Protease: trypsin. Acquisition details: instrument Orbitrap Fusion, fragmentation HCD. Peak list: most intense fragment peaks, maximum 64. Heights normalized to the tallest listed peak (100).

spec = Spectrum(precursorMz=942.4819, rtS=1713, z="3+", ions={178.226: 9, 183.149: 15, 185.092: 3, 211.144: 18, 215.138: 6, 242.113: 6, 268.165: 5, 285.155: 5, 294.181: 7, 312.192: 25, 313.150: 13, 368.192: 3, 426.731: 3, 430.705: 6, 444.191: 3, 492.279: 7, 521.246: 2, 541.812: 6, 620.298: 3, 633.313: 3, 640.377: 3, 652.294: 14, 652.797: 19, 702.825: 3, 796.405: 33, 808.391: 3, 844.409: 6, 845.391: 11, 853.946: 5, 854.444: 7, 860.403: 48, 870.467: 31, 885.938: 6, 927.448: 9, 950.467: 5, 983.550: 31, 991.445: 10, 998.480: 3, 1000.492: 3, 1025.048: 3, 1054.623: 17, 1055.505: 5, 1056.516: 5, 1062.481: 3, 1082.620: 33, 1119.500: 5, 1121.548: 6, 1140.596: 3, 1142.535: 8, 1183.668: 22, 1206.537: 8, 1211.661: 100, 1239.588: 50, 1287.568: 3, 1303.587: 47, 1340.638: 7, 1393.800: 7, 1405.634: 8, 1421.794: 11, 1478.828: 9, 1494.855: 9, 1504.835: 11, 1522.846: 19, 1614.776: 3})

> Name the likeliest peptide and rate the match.
- RLLQETELVEPLTPSGAMPNQAQM[+15.9949]R 95%

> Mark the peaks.
521.246	y4
860.403	y7
430.705	y7^2
991.445	y8
1062.481	y9
1119.500	y10
1206.537	y11
1303.587	y12
652.294	y12^2
702.825	y13^2
1614.776	y15
640.377	b5
870.467	b7
983.550	b8
492.279	b8^2
1082.620	b9
541.812	b9^2
1211.661	b10
1421.794	b12
1522.846	b13
796.405	y7-64
927.448	y8-64
998.480	y9-64
1055.505	y10-64
1142.535	y11-64
1239.588	y12-64
620.298	y12-64^2
1340.638	y13-64
426.731	b7-18^2
1504.835	b13-18
1054.623	a9
1183.668	a10
1393.800	a12
1494.855	a13
183.149	internal-PL-28
185.092	internal-PS
211.144	internal-PL
215.138	internal-LT
242.113	internal-PSG
294.181	internal-PLT-18
312.192	internal-PLT
313.150	internal-PSGA
444.191	internal-PSGAM
652.797	y12^2 M+1
1056.516	y10-64 M+1